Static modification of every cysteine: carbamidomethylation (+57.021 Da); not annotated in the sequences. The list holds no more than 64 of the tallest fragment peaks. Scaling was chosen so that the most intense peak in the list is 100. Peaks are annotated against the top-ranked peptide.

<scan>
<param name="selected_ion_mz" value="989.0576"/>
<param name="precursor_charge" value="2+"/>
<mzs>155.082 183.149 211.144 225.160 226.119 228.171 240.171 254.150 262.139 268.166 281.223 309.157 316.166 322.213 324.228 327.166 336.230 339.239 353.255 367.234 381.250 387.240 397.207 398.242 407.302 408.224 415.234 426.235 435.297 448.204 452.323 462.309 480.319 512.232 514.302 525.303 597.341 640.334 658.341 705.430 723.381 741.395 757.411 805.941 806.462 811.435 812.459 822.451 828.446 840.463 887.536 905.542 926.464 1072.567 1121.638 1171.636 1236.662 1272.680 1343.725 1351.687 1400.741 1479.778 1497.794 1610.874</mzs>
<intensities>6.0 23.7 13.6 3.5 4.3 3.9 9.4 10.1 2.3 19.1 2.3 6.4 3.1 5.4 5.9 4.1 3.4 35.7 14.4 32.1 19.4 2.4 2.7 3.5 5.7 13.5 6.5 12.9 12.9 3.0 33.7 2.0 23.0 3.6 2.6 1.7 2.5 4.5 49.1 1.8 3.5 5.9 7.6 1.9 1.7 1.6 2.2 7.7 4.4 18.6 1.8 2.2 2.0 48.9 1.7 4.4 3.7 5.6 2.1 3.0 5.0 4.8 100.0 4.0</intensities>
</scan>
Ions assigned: y2 +DK at 262.139, y4 +AD at 448.204, y6 +PL at 658.341, y7 +V at 757.411, y8 +A at 828.446, y10 +PF at 1072.567, y11 +V at 1171.636, y12 +T at 1272.680, y13 +A at 1343.725, y14 +G at 1400.741, y15 +P at 1497.794, y16 +I at 1610.874, y16^2 at 805.941, b3 +VGP at 254.150, b4 +I at 367.234, b5 +I at 480.319, b8 +PGA at 705.430, b10 +TV at 905.542, y6-18 at 640.334, y15-18 at 1479.778, b5-18 at 462.309, b10-18 at 887.536, a4 at 339.239, a5 at 452.323, int(GP) at 155.082, int(PI-28) at 183.149, int(PI) at 211.144, int(PGA) at 226.119, int(GPI) at 268.166, int(PFA) at 316.166, int(PII) at 324.228, int(PGAT) at 327.166, int(GPII) at 381.250, int(PLAD) at 397.207, int(VPFA) at 415.234, int(PGATV) at 426.235, int(PLADD) at 512.232
First choice: VGPIIPGATVPFAVPLADDK
Certainty: very high
Chemical formula: C93H149N21O26
Calculated monoisotopic mass: 1976.0983 Da
Error: +1.2 ppm
Bonds covered: 13 of 19
Protein's organism: Verticillium dahliae
Residues the ladder does not order: V1-P3, P11-F12, P15-L16, A17-D18, D19-K20

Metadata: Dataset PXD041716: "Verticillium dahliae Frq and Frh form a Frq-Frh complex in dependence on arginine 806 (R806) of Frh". Organism of origin: Verticillium dahliae JR2. The study tests whether the clock proteins Frq and Frh of the plant pathogenic fungus Verticillium dahliae form a complex, and whether this depends on arginine 806 of Frh. GFP pull-downs from strains expressing Frh-GFP or Frh(R806H)-GFP were compared with a wild-type control carrying free GFP, in three biological replicates. The proteins had been digested by trypsin. Analysis was carried out on Q Exactive HF. The software merged each recognised isotope cluster into one peak at charge 1.